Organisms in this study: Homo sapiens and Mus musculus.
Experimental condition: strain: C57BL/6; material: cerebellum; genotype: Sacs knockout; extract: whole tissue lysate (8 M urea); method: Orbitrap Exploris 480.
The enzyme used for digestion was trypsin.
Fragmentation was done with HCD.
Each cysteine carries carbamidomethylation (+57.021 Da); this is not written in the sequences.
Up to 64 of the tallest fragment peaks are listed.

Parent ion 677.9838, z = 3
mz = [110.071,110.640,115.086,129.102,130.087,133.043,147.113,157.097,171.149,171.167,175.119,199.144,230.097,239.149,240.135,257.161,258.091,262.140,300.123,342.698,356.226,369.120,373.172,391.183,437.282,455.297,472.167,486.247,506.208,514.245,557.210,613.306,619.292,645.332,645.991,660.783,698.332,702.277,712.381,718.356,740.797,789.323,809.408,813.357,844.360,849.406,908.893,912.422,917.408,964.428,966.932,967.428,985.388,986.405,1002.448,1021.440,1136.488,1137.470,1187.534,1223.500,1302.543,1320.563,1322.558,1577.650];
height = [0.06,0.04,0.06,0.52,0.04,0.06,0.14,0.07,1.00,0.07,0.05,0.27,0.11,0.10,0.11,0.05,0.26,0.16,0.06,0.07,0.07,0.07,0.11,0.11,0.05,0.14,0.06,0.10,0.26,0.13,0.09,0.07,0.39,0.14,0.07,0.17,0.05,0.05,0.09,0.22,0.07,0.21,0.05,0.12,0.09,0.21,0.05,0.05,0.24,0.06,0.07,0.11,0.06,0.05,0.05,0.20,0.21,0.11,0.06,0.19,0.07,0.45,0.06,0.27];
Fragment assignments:
* 147.113 = y1 +K
* 262.140 = y2 +D
* 391.183 = y3 +E
* 506.208 = y4 +D
* 619.292 = y5 +I
* 718.356 = y6 +V
* 849.406 = y7 +M
* 964.428 = y8 +D
* 1021.440 = y9 +G
* 1136.488 = y10 +D
* 1223.500 = y11 +S
* 1320.563 = y12 +P
* 660.783 = y12++
* 740.797 = y13++ +C
* 1577.650 = y14 +P
* 789.323 = y14++
* 917.408 = y16++ +KQ
* 966.932 = y17++ +V
* 199.144 = b2 +VV
* 455.297 = b4 +KQ
* 712.381 = b6 +PC
* 129.102 = y1-H2O
* 130.087 = y1-NH3
* 373.172 = y3-H2O
* 1302.543 = y12-H2O
* 844.360 = y15-H2O++
* 908.893 = y16-NH3++
* 437.282 = b4-H2O
* 698.332 = b13-H2O++
* 171.149 = a2
* 230.097 = PC-CO internal
* 257.161 = KQ internal
* 258.091 = PC internal
* 356.226 = VKQ internal
* 472.167 = PSDGD internal
* 514.245 = KQPC internal
* 133.043 = Imm-C(cam)
* 967.428 = y17++ 13C
Match: VVKQPCPSDGDMVIDEDK - very high
Modifications: only the fixed ones
Formula: C84H138N22O32S2
Error: +0.3 ppm
Matched intensity: 79%
Bond coverage: 16 of 17
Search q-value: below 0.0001
Protein match: PC4 and SFRS1-interacting protein (Psip1, Q99JF8)
Residues: 198-215
Measured neutral mass: 2030.930 Da
Order not shown by the fragments: K3-Q4